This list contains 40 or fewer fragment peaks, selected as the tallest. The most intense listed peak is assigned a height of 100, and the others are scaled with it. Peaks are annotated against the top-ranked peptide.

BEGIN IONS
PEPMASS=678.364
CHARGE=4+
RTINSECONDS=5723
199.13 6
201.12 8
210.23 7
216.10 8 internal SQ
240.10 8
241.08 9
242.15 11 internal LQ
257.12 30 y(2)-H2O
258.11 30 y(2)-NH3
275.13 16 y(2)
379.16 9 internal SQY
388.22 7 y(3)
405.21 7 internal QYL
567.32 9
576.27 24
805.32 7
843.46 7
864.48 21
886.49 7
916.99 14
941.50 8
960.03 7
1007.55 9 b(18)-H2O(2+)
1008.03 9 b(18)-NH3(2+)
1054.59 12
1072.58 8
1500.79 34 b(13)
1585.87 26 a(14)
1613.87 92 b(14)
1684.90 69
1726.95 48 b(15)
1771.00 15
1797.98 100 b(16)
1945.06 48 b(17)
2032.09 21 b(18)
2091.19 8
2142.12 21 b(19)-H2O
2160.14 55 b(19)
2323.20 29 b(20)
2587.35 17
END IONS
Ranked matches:
1. FKDLGEEHFKGLVLIAFSQYLQQ	fairly confident
Mods: none | Elemental formula: C128H192N30O35 | Calculated mass: 2709.4166 Da | Intensity explained: 69% | Cleavages seen: 9 of 22 | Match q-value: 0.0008 | Source protein: Albumin (ALB, P02769) | Organism: Bos taurus | Neutral mass: 2709.427 Da

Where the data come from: The sample comes from Homo sapiens. Enzyme: none (no digestion step). The experiment used Q Exactive HF as its mass spectrometer.